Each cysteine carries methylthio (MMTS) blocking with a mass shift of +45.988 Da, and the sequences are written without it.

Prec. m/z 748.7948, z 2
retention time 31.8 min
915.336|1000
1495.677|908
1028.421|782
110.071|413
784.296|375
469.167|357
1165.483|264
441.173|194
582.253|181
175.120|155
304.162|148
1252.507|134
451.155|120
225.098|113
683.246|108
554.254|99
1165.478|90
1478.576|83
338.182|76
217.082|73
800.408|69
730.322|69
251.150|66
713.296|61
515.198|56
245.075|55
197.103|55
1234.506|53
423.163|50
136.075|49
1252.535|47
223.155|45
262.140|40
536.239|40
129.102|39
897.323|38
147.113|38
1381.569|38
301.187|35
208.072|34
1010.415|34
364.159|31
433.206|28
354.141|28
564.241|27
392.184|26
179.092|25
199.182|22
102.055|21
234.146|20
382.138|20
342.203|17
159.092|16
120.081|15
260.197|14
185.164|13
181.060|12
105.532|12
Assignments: 102.055 [E immonium] | 110.071 [H immonium] | 175.120 [y1] | 197.103 [internal-SH-CO] | 217.082 [a2] | 223.155 [internal-HL-CO] | 225.098 [internal-SH] | 245.075 [b2] | 251.150 [internal-HL] | 304.162 [y2] | 338.182 [internal-SHL] | 354.141 [internal-ESH] | 433.206 [y3] | 441.173 [a4] | 451.155 [b4-H2O] | 469.167 [b4] | 554.254 [a5] | 564.241 [b5-H2O] | 582.253 [b5] | 683.246 [y5] | 713.296 [b6] | 784.296 [y6] | 897.323 [y7-H2O] | 915.336 [y7] | 1010.415 [y8-H2O] | 1028.421 [y8] | 1165.478 [y9] | 1234.506 [y10-H2O] | 1252.507 [y10] | 1381.569 [y11]
Leading candidate: DESHLMTCTEER
Confidence in the match: 99%
Elemental formula: C57H93N17O24S3
Calculated mass: 1495.5741 Da
Mass error: +0.6 ppm
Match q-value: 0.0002
Residues whose order the peaks leave open: C8-T9

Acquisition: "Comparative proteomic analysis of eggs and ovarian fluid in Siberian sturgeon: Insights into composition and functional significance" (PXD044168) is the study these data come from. Sampled organism(s): Acipenser baerii. Comparative proteomic study of eggs and ovarian fluid collected from the same five hormonally stimulated Siberian sturgeon females in the spawning season. The aim was to characterise the protein composition of both materials and identify differentially abundant proteins and their functions. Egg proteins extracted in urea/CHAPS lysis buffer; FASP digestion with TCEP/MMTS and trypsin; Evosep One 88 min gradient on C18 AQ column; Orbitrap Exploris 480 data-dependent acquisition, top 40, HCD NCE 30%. Protein cleavage by trypsin. For these measurements the instrument was Orbitrap Exploris 480.